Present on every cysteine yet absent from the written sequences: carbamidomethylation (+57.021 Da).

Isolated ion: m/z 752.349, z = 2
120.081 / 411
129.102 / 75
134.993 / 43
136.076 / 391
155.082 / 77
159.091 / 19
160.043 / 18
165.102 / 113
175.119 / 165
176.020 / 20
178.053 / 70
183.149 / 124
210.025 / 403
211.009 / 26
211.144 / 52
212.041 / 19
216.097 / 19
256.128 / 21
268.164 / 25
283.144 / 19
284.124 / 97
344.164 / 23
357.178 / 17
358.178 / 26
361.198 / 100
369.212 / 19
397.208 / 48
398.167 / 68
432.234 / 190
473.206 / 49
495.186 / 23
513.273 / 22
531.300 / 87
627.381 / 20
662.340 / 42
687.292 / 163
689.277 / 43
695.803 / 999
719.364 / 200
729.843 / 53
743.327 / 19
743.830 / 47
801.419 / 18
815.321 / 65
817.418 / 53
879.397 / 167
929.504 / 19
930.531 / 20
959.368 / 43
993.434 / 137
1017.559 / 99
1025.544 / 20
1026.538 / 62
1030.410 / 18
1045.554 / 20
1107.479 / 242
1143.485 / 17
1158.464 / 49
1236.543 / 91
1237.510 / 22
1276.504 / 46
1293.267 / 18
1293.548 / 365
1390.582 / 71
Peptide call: LPGENNCGMVAWR (99%)
Modified residues: only the fixed ones
Molecular formula: C63H98N20O19S2
Bonds covered: 12 of 12
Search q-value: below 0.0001
Protein: Acetyl-CoA carboxylase, isoform A (Acc, A1Z784)
Fragment ions: int PG at 155.08, immonium W at 159.09, y1 at 175.12, a2 at 183.15, b2 at 211.14, b3 at 268.16, int PGE at 284.12, y2 at 361.20, a4 at 369.21, b4 at 397.21, int PGEN at 398.17, y3 at 432.23, y4 at 531.30, y5 at 662.34, y12-NH3^2 at 687.29, y12^2 at 695.80, y6 at 719.36, prec-H2O^2 at 743.33, prec-NH3^2 at 743.83, y7 at 879.40, y8 at 993.43, y9 at 1107.48, b11 at 1143.49, y10 at 1236.54, y11-NH3 at 1276.50, y11 at 1293.55, y12 at 1390.58

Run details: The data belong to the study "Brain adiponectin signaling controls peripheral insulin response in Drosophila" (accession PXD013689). Sample species: Drosophila melanogaster. Sample details: material: whole larvae lysate; extract: anti-Myc immunoprecipitation. Protease: trypsin. Mass spectrometer: Q Exactive.